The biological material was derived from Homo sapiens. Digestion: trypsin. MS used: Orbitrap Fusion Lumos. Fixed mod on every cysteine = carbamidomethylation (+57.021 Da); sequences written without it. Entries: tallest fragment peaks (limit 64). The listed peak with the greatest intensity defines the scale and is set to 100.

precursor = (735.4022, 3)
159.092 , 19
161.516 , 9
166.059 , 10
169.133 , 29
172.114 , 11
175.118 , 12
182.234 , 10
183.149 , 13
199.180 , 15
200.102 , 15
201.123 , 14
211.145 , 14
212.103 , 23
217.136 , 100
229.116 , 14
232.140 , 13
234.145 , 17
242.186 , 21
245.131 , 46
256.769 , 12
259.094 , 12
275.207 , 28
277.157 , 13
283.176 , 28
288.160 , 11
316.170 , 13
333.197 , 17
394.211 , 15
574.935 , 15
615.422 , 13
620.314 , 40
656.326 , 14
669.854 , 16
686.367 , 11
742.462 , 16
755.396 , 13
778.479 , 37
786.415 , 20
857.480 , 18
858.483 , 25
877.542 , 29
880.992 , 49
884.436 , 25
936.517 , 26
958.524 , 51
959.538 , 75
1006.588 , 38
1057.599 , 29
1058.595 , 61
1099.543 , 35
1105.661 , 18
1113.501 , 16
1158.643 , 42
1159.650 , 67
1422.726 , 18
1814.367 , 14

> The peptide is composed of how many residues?
Length: 19 residues.

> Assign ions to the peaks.
* 275.207 = y2
* 615.422 = y5
* 778.479 = y6
* 877.542 = y7
* 1006.588 = y8
* 1105.661 = y9
* 1422.726 = y12
* 880.992 = y15^2
* 245.131 = b2
* 316.170 = b3
* 1099.543 = b10
* 936.517 = y16-NH3^2
* 217.136 = a2
* 656.326 = PLKDSD internal

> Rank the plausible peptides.
MLAQPLKDSDVEVYNIIKK
Estimated confidence: very strong

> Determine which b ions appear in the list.
b2, b3 and b10.

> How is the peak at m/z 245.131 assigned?
For m/z 245.131, the assignment is b2: the first 2 residues (ML), charge 1+.